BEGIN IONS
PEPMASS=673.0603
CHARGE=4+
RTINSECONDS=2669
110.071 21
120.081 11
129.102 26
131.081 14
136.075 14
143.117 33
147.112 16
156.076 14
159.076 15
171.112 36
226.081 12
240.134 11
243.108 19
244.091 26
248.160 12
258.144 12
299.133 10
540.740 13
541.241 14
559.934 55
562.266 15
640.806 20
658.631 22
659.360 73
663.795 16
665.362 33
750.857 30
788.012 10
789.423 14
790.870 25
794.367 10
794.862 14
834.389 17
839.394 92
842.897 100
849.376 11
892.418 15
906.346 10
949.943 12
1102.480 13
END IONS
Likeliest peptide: VASASAGSC[+57.0215]DVPSPFNHRPGSHLDSH (0.90)
Mods: carbamidomethylation on C9; Chemical formula: C112H169N37O39S; Share of listed intensity explained: 46%; Cleavages seen: 10 of 25; From protein: Drebrin (DBN1, Q16643); Cleavage: one end was not made by the enzyme; Order taken from the database: V1-A2, A4-C9, P14-R18, P19-D24
Fragment ions:
mz,ion
110.071,imm H
120.081,imm F
131.081,AS-CO internal
143.117,a2+
156.076,y1+
159.076,AS internal
171.112,b2+
240.134,b3-H2O+
243.108,y2+
258.144,b3+
562.266,y15+++
750.857,y13++
794.367,y14++
794.862,y14++ iso1
834.389,y15-NH3++
842.897,y15++
849.376,y8+
892.418,y16++
906.346,b10+
949.943,y17++
1102.480,b12+

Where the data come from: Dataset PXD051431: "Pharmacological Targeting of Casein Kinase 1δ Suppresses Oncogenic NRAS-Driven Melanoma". This sample is of Homo sapiens origin. The study asks how oncogenic NRAS Q61 mutants are stabilised in melanoma and identifies CK1δ and the deubiquitinase USP46 as regulators. Tandem affinity purification coupled to mass spectrometry was used to find interactors of FLAG-S-tagged NRAS Q61R and USP46, compared with an empty vector control, in melanoma cells. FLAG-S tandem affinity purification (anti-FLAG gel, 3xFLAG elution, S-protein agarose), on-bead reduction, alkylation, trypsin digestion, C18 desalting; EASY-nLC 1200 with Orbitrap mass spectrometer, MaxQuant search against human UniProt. Conditions of this sample: material: cells; treatment: bait: FLAG-S-USP46; extract: tandem affinity purification (anti-FLAG then S-protein). Protease for the digest: trypsin. How were the spectra acquired? On Q Exactive, using HCD.